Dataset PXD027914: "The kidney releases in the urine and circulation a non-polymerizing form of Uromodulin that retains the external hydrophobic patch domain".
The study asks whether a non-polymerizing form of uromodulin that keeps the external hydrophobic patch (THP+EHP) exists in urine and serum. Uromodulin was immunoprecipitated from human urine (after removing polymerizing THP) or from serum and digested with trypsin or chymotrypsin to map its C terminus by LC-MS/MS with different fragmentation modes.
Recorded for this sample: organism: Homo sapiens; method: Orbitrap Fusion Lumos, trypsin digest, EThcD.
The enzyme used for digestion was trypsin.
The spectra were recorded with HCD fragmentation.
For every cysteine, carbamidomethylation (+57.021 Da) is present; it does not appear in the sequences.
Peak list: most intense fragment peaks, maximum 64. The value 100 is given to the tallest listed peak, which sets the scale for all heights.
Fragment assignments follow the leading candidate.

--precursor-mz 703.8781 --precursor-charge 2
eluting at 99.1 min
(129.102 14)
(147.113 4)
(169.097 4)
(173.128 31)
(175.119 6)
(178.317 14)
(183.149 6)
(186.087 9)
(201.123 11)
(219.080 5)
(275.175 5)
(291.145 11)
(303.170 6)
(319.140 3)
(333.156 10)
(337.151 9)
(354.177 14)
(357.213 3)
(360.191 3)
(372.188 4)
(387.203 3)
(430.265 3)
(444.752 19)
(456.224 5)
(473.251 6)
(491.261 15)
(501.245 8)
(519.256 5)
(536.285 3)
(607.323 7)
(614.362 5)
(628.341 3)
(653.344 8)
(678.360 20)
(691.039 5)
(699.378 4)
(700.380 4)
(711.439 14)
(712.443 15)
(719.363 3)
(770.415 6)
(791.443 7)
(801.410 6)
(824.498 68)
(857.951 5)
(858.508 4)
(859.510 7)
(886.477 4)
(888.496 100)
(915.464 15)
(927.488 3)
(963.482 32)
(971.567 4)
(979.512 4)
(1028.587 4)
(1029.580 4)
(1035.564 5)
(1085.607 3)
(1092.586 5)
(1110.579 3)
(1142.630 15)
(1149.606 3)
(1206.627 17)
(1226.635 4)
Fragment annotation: 175.12 is y1 +R, 536.29 is y4 +M(+15.99)LT, 607.32 is y5 +A, 678.36 is y6 +A, 791.44 is y7 +I, 888.50 is y8 +P, 444.75 is y8++, 1035.56 is y9 +F, 1092.59 is y10 +G, 1149.61 is y11 +G, 1206.63 is y12 +G, 201.12 is b2 +SL, 372.19 is b5 +GGG, 519.26 is b6 +F, 614.36 is y6-CH4SO, 824.50 is y8-CH4SO, 971.57 is y9-CH4SO, 1028.59 is y10-CH4SO, 1085.61 is y11-CH4SO, 1142.63 is y12-CH4SO, 354.18 is b5-H2O, 501.25 is b6-H2O, 173.13 is a2, 491.26 is a6, 219.08 is internal AM(+15.99), 319.14 is internal GGGF
Suggested sequence: SLGGGFPIAAM(+15.99)LTR - 99%
Mods: oxidation on M11
Formula: C62H103N17O18S
Calculated monoisotopic mass: 1405.7388 Da
Precursor error: +2.0 ppm
Intensity explained: 59%
Residues the ladder does not order: S1-L2, M11-T13
Likely co-fragmented peptide: VVRNDELTVAEIAALNPER, charge 3, m/z 703.72; its peaks: 628.34 is y5, 699.38 is y6, 770.42 is y7, 927.49 is b8, 1226.64 is b11